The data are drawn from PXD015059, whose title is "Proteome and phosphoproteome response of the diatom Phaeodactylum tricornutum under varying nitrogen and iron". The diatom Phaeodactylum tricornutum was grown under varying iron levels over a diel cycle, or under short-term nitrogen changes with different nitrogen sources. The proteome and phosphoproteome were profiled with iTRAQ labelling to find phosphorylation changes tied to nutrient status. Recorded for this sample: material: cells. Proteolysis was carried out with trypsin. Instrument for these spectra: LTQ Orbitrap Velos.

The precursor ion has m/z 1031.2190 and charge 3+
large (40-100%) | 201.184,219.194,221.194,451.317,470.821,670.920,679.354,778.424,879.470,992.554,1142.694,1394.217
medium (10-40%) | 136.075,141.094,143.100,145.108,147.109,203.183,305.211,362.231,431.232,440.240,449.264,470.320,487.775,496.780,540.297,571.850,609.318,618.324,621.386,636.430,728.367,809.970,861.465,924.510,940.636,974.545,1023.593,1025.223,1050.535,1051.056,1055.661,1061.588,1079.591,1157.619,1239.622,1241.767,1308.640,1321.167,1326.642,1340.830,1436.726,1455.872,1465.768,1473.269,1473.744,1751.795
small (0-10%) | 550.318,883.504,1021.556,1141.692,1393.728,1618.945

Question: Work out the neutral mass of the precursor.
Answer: From (m/z − 1.00728) × 3 we get 3090.635 Da.

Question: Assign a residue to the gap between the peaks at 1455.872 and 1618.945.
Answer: A residue mass of 163.063, that of tyrosine (Y), matches the observed gap of 163.073.

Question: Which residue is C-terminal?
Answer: Lysine, symbol K.

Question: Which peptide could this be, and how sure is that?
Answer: (+304.21)-GSTEVTLSC(+57.02)SFYDVVSDGK(+304.21)K(+304.21)
Estimated confidence: 0.99
Alternative assignments: -

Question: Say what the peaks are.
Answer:
- imm(Y), 136.075
- cleaved tag, 305.211
- b1, 362.231
- b2, 449.264
- y1, 451.317
- y3(2+), 470.821
- b3, 550.318
- y5(2+), 571.850
- y6(2+), 621.386
- y7(2+), 670.920
- b4, 679.354
- b5, 778.424
- y9(2+), 809.970
- b6-18, 861.465
- b6, 879.470
- y10(2+), 883.504
- y3, 940.636
- b7-18, 974.545
- b7, 992.554
- precursor-18(3+), 1025.223
- y13(2+), 1050.535
- y4, 1055.661
- b8-18, 1061.588
- b8, 1079.591
- y5, 1142.694
- y15(2+), 1157.619
- b9, 1239.622
- y6, 1241.767
- b10-18, 1308.640
- b19(2+), 1321.167
- b10, 1326.642
- y7, 1340.830
- y8, 1455.872
- y9, 1618.945
- b13, 1751.795

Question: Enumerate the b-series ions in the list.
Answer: b1, b2, b3, b4, b5, b6, b7, b8, b9, b10, b13 and b19.

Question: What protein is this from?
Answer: Iron starvation induced protein (ISIP1, B7GA90), residues 74 to 93.

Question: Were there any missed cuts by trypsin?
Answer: Missed cleavages: 1; C-terminal to K19.